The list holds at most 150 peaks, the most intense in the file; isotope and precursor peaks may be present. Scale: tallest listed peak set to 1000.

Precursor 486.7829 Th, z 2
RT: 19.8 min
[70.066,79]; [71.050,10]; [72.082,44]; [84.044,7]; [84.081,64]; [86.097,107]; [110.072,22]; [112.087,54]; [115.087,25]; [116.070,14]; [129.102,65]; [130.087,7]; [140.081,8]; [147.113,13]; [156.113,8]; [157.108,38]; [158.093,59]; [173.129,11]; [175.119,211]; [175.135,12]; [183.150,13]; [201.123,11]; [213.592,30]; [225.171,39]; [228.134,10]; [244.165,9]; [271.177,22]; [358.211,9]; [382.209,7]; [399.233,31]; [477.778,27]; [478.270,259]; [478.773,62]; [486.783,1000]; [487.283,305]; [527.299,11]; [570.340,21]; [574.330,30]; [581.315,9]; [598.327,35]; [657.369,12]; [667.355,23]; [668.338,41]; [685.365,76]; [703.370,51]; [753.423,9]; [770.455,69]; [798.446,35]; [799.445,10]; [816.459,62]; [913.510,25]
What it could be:
- RLEQASLR - 99%
Mods: none; Molecular formula: C40H73N15O13; Calculated mass: 971.5512 Da; Precursor error: +0.0 ppm; Intensity explained: 84%; Cleavages seen: 7 of 7; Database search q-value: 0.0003; Protein: Uncharacterized protein (DPMN_186670, A0A9D4DQ24); Position in protein: 684-691; Measured neutral mass: 971.551 Da
Explained peaks: Imm-E-H2O (84.044) | Imm-L/I (86.097) | Imm-R-NH3 (112.087) | y1-H2O (157.108) | y1-NH3 (158.093) | int(SL-CO) (173.129) | y1 (175.119) | int(SL) (201.123) | y2-NH3 (271.177) | y3-NH3 (358.211) | b3-NH3 (382.209) | b3 (399.233) | precursor-H2O(2+) (477.778) | precursor-NH3(2+) (478.270) | precursor-NH3(2+) iso1 (478.773) | precursor(2+) (486.783) | precursor(2+) iso1 (487.283) | b4 (527.299) | y5 (574.330) | b5-NH3 (581.315) | b5 (598.327) | a6 (657.369) | b6-H2O (667.355) | b6-NH3 (668.338) | b6 (685.365) | y6 (703.370) | a7 (770.455) | b7 (798.446) | b7 iso1 (799.445) | y7 (816.459)

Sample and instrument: Species: Dreissena polymorpha. Proteins were digested with trypsin. Which instrument? Q Exactive HF.